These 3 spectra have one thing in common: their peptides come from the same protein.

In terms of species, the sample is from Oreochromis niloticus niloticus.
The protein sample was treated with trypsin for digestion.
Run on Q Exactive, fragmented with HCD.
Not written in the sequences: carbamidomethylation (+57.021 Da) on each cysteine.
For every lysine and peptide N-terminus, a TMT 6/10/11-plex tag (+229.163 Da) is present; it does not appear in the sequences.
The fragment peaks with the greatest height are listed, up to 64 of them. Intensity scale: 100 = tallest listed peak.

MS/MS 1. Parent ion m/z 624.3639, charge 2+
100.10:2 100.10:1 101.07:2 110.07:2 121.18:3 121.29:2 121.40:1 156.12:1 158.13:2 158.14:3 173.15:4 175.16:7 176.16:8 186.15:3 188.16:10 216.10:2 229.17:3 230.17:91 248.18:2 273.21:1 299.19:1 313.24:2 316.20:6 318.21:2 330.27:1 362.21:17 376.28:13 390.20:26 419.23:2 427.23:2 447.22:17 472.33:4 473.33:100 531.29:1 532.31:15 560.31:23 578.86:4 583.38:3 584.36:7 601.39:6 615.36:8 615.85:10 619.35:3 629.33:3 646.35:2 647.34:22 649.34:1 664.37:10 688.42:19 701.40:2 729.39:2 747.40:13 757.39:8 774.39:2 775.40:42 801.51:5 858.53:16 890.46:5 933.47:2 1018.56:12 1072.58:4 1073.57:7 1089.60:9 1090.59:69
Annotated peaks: {"immonium Q": 101.07, "int(SQ)": 216.10, "cleaved tag": 230.17, "a1": 362.21, "y1": 376.28, "b1": 390.20, "a2": 419.23, "b2": 447.22, "y2": 473.33, "a3": 532.31, "b3": 560.31, "y3-H2O": 583.38, "y3-NH3": 584.36, "y3": 601.39, "p-H2O(2+)": 615.36, "p-NH3(2+)": 615.85, "a4": 619.35, "b4-H2O": 629.33, "b4": 647.34, "y4": 688.42, "a5": 747.40, "b5-H2O": 757.39, "b5": 775.40, "y5": 801.51, "y6": 858.53}
Putative IDs: {"CGLSQPK": "99%"}

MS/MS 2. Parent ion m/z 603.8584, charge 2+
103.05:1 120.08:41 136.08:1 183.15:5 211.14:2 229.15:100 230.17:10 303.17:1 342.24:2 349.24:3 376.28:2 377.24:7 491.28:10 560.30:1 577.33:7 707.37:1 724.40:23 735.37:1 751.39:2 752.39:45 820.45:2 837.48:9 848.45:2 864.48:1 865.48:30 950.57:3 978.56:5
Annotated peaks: {"immonium F": 120.08, "y2-H2O": 211.14, "y2": 229.15, "cleaved tag": 230.17, "y3": 342.24, "a1": 349.24, "b1": 377.24, "b2": 491.28, "a3": 577.33, "a4": 724.40, "b4-NH3": 735.37, "b4": 752.39, "a5": 837.48, "b5-NH3": 848.45, "b5": 865.48, "a6": 950.57, "b6": 978.56}
Putative IDs: {"FNNFLLPL": "99%"}

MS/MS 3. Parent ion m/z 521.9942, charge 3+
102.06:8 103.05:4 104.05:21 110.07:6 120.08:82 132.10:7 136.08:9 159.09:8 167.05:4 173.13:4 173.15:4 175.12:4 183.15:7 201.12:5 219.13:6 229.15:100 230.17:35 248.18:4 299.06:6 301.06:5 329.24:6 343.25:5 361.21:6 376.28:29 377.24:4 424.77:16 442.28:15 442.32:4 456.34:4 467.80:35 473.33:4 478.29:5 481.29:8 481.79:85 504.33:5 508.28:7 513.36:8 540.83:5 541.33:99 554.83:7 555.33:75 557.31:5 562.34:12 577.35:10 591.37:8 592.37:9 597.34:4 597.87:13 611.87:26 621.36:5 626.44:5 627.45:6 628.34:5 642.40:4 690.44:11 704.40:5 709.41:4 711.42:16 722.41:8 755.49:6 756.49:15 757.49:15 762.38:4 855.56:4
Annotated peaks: {"immonium F": 120.08, "y1": 132.10, "y2": 229.15, "cleaved tag": 230.17, "b3(2+)": 424.77, "b4(2+)": 481.79, "b5(2+)": 555.33, "b6(2+)": 611.87}
Putative IDs: {"KFNNFLLPL": "98%"}

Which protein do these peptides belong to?
Myeloid-specific peroxidase (mpx, I3J6I9).

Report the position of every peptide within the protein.
KFNNFLLPL (194-202), FNNFLLPL (195-202), CGLSQPK (596-602).

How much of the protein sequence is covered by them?
They cover 16 of 810 residues (2%).